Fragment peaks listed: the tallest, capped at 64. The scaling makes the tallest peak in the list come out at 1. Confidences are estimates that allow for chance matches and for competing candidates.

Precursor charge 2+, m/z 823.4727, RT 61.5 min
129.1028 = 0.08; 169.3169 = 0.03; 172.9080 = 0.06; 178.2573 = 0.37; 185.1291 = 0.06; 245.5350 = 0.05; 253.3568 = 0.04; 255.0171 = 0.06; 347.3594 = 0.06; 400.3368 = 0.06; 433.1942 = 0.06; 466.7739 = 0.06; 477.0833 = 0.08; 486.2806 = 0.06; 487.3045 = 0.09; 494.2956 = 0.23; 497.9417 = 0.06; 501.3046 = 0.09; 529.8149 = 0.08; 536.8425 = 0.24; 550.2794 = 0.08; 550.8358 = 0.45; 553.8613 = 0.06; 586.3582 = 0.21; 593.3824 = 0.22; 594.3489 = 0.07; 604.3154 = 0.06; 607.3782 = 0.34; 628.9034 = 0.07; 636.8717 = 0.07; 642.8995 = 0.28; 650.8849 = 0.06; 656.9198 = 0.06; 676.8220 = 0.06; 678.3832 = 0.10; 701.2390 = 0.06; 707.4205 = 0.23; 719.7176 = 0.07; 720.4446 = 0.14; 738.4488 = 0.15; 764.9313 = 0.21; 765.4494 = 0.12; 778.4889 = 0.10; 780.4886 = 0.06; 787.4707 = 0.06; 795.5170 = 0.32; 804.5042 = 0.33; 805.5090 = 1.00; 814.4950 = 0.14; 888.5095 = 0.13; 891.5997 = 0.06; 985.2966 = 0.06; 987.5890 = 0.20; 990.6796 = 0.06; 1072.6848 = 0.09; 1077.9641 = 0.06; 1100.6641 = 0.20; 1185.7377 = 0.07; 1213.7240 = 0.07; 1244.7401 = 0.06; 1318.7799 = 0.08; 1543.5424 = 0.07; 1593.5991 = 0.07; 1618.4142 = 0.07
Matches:
- ANAHRKPLVIIAEDV 99%
Calculated monoisotopic mass: 1644.9311 Da
Precursor mass error: -0.2 ppm
Matched intensity: 30%
From protein: 60 kDa heat shock protein, mitochondrial (HSPD1, P10809)
Protein positions: 264-278
Order not shown by the fragments: A1-R5, P7-L8
Explained peaks:
433.1942  y4
550.2794  b5
678.3832  b6
888.5095  b8
987.5890  b9
494.2956  b9^2+
1100.6641  b10
550.8358  b10^2+
607.3782  b11^2+
642.8995  b12^2+
707.4205  b13^2+
764.9313  b14^2+

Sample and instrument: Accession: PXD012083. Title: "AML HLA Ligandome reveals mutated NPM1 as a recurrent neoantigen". The analysed material came from Homo sapiens. The sample: clinical group: acute myeloid leukemia; extract: HLA-bound peptides (immunoprecipitation). The analysis was done without digesting the sample with a protease. Spectra were acquired by HCD fragmentation.